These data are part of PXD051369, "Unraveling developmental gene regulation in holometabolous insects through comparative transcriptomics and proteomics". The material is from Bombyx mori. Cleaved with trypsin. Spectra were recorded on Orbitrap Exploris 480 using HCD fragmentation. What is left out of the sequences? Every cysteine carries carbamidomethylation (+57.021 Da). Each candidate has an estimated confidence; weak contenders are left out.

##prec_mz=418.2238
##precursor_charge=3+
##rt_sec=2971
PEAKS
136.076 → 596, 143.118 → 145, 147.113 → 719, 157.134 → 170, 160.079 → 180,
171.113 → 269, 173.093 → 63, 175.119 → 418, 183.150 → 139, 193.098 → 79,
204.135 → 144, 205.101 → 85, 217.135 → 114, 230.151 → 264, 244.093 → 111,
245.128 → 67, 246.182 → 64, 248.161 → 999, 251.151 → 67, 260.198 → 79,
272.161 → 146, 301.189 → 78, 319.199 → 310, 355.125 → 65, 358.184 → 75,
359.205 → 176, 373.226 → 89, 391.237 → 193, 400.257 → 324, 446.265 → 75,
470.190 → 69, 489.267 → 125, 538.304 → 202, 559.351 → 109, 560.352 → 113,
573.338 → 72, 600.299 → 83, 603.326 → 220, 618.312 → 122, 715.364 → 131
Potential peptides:
1. KYVFPEDQVK, 0.99
Modifications: none | Elemental formula: C59H89N13O17 | Calculated mass: 1251.6499 Da | Observed mass: 1251.650 Da
Fragment annotation: [(136.076, "immonium Y"), (147.113, "y1"), (246.182, "y2"), (358.184, "y6 2+"), (373.226, "b3-H2O"), (391.237, "b3"), (470.190, "PEDQ internal"), (489.267, "y4"), (538.304, "b4"), (600.299, "y5-H2O"), (618.312, "y5"), (715.364, "y6")]